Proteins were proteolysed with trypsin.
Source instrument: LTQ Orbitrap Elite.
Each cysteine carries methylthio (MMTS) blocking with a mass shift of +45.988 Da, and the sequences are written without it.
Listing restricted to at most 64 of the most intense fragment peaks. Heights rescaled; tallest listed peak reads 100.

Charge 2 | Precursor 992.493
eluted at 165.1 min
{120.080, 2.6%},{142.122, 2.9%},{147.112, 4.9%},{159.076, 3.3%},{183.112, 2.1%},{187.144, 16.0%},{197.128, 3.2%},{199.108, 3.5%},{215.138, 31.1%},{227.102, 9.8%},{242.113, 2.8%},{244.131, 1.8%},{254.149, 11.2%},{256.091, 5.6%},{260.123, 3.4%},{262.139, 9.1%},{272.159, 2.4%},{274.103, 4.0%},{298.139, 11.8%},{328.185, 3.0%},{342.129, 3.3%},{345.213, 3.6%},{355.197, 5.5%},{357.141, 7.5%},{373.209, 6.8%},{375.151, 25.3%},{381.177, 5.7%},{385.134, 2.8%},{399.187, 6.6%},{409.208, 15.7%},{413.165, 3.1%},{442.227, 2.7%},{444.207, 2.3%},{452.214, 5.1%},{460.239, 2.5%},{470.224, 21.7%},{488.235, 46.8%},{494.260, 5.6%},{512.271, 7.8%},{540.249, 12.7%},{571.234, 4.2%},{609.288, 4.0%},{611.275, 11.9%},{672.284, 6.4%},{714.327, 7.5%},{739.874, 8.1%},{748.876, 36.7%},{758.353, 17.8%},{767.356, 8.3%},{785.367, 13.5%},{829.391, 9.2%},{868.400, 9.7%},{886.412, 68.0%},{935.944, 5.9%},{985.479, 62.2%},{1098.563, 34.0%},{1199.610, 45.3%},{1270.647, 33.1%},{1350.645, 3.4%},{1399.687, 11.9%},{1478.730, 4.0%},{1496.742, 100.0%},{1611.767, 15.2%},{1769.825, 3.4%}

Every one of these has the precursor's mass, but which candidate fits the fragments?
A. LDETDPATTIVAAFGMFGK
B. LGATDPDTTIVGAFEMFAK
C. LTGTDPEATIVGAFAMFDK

LTGTDPEATIVGAFAMFDK, candidate C. How many b and y ions does each candidate match? 2 for A, 3 for B and 23 for C.

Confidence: 0.99
Marked peaks: 147.112 (y1+), 262.139 (y2+), 409.208 (y3+), 540.249 (y4+), 758.353 (y6+), 829.391 (y7+), 985.479 (y9+), 1199.610 (y11+), 1270.647 (y12+), 1399.687 (y13+), 1496.742 (y14+), 748.876 (y14++), 1611.767 (y15+), 1769.825 (y17+), 935.944 (y18++), 215.138 (b2+), 272.159 (b3+), 373.209 (b4+), 488.235 (b5+), 714.327 (b7+), 785.367 (b8+), 886.412 (b9+), 1098.563 (b11+), 244.131 (y2-H2O+), 1478.730 (y14-H2O+), 739.874 (y14-H2O++), 197.128 (b2-H2O+), 254.149 (b3-H2O+), 355.197 (b4-H2O+), 470.224 (b5-H2O+), 767.356 (b8-H2O+), 868.400 (b9-H2O+), 187.144 (a2+), 345.213 (a4+), 460.239 (a5+), 159.076 (TG internal), 199.108 (PE-CO internal), 227.102 (PE internal), 242.113 (TGT-H2O internal), 256.091 (GTD-H2O internal), 260.123 (TGT internal), 274.103 (GTD internal), 298.139 (PEA internal), 342.129 (DPE internal), 375.151 (TGTD internal), 399.187 (PEAT internal), 413.165 (DPEA internal), 512.271 (PEATI internal), 120.080 (Imm-F)